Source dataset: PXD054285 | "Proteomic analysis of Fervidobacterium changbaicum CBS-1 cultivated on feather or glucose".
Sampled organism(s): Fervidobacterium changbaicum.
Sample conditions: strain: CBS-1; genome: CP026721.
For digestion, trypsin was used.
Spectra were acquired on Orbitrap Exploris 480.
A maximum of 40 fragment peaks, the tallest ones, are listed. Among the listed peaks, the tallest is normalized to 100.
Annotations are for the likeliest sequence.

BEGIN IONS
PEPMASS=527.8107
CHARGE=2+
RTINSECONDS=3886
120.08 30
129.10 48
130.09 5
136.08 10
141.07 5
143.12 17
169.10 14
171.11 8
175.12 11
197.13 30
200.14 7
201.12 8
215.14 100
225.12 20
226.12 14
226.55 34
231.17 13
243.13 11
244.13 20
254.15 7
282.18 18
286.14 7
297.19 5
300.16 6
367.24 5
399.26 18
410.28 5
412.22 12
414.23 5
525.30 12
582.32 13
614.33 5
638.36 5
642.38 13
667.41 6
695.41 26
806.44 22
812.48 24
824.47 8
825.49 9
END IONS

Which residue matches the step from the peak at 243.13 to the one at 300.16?
The interval measures 57.03 and matches glycine (G), residue mass 57.02.

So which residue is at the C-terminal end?
V, valine.

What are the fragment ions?
215.14: a2 | 225.12: b2-18 | 231.17: y2 | 243.13: b2 | 282.18: PAI internal | 286.14: GLD internal | 297.19: KPA internal | 300.16: b3 | 399.26: y4 | 410.28: KPAI internal | 412.22: DKPA internal | 642.38: y6 | 806.44: b8-18 | 812.48: y8

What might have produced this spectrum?
ELGLDKPAIV - secure

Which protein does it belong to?
ABC transporter permease (CBS1_06680, A0ABX5QSQ9), residues 55 to 64.